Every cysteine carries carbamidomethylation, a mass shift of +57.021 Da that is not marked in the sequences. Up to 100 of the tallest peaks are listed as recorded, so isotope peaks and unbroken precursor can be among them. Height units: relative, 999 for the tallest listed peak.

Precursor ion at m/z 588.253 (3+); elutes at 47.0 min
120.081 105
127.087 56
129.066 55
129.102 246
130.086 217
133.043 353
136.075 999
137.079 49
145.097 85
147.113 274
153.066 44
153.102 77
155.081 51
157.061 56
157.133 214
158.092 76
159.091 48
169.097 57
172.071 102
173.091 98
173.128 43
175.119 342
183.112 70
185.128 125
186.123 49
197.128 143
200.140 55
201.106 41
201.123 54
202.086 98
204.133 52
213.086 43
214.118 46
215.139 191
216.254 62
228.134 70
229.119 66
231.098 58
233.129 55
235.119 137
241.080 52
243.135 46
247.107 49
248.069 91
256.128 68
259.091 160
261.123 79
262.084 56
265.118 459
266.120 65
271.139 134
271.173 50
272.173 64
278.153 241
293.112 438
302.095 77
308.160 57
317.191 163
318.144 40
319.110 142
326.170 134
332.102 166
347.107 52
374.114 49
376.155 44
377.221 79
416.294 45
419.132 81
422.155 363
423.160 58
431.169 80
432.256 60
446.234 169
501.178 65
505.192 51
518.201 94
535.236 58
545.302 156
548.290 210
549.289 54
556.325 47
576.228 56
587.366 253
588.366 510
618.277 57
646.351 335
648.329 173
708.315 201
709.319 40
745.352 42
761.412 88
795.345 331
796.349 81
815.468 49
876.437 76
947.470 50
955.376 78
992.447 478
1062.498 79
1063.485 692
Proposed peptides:
1. YEEITATCSCGNVMK | confident, 99%
Modifications: only the fixed ones | Formula: C71H115N19O27S3 | Theoretical neutral mass: 1761.7372 Da | Explained intensity: 41% | Cleavages seen: 10 of 14 | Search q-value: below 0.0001 | Source protein: Large ribosomal subunit protein bL31 (rpmE, B4F176) | Position in protein: 9-23 | Protein's organism: Proteus mirabilis | Observed mass: 1761.737 Da
Ion assignments:
* 147.113 = y1
* 278.153 = y2
* 377.221 = y3
* 548.290 = y5
* 708.315 = y6
* 795.345 = y7
* 955.376 = y8
* 293.112 = b2
* 422.155 = b3
* 535.236 = b4
* 129.102 = y1-H2O
* 130.086 = y1-NH3
* 261.123 = y2-NH3
* 618.277 = b5-H2O
* 265.118 = a2
* 271.139 = internal GNV
* 332.102 = internal CGN
* 419.132 = internal SCGN
* 431.169 = internal CGNV
* 133.043 = Imm-C(cam)
* 136.075 = Imm-Y
* 137.079 = Imm-Y isotope
* 266.120 = a2 isotope
* 423.160 = b3 isotope
* 549.289 = y5 isotope
* 709.319 = y6 isotope
* 796.349 = y7 isotope

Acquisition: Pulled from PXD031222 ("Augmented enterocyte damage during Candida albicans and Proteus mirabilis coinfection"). Organisms in this study: Candida albicans and Proteus mirabilis HI4320. The proteins underwent trypsin digestion. Tandem mass spectra were obtained on Q Exactive HF.